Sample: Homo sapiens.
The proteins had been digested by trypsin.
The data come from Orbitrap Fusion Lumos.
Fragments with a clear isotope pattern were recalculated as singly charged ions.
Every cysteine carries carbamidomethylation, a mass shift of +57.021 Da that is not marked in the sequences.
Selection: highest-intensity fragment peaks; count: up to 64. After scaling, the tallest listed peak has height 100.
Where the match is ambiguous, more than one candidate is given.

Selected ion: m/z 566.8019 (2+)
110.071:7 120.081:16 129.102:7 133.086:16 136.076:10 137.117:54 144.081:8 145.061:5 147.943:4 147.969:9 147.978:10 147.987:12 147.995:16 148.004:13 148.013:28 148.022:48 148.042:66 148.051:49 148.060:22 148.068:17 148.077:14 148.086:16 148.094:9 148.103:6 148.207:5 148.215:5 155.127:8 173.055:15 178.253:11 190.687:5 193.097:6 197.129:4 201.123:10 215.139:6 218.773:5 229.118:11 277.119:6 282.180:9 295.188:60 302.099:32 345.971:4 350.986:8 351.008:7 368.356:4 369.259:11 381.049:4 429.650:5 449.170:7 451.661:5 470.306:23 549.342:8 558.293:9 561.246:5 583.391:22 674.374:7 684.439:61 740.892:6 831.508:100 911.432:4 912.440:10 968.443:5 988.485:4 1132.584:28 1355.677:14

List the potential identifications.
1) DGEFTLTTLK[+8.0142] (prob. 99%)

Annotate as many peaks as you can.
imm(F)	120.081
y1-H2O	137.117
a2	145.061
y1	155.127
b2	173.055
b3	302.099
y3	369.259
b4	449.170
y4	470.306
parent-NH3++	558.293
y5	583.391
y6	684.439
y7	831.508